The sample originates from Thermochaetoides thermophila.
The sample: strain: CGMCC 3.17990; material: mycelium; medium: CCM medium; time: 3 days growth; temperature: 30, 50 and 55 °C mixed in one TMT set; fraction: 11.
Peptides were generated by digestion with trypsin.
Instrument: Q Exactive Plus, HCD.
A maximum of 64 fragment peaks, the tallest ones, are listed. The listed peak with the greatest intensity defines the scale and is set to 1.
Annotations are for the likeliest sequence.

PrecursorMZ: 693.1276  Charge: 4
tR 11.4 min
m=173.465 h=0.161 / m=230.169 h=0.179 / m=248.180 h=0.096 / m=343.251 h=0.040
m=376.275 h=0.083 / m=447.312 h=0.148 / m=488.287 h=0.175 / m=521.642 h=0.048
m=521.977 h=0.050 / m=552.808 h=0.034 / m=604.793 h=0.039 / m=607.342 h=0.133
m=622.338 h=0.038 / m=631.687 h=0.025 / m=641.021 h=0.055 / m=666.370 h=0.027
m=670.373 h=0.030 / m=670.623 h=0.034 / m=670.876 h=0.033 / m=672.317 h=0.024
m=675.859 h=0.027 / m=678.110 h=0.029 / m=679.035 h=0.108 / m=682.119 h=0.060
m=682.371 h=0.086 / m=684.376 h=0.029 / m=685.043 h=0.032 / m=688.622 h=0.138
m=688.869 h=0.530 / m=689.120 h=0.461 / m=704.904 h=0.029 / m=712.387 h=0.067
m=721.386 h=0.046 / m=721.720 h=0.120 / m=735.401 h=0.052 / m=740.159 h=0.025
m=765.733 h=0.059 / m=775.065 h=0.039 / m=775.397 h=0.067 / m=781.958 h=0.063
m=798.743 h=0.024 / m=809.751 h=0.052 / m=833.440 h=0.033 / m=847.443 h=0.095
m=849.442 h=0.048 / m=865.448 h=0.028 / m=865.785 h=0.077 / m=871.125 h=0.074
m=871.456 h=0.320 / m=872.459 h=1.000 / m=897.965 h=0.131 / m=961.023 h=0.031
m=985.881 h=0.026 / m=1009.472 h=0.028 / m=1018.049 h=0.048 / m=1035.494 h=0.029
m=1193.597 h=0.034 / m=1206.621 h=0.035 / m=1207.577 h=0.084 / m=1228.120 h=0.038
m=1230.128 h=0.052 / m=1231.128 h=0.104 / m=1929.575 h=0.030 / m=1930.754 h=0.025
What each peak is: 688.869 [precursor-NH3++++], 689.120 [precursor-NH3++++ isotope], 230.169 [tag ion], 488.287 [b4++], 447.312 [y2], 688.622 [precursor-H2O++++], 607.342 [y3], 897.965 [y11++], 721.720 [b12+++], 679.035 [b11+++], 1207.577 [y8], 376.275 [y1], 775.397 [b13+++ isotope], 781.958 [b7++], 641.021 [b10+++], 809.751 [y14+++], 735.401 [y4], 521.977 [b7+++ isotope], 1018.049 [b11++], 521.642 [b7+++], 849.442 [y5], 343.251 [b1], 775.065 [b13+++], 552.808 [b5++], 833.440 [y10++], 961.023 [b10++], 1035.494 [y13++], 1009.472 [y6], 798.743 [b14+++]
Possible peptides:
- [TMT6plex]-IK[TMT6plex]C[Carbamidomethyl]DETK[TMT6plex]PTC[Carbamidomethyl]NQC[Carbamidomethyl]AK[TMT6plex] (0.99)
Elemental formula: C105[13C]16H205N27[15N]4O35S3
Theoretical neutral mass: 2768.4795 Da
Precursor mass error: +0.7 ppm
Intensity explained: 51%
Backbone bonds with an ion: 11 of 14
Protein's organism: Chaetomium thermophilum
Measured neutral mass: 2768.481 Da
Residues the ladder does not order: C3-D4, T6-K7, P8-T9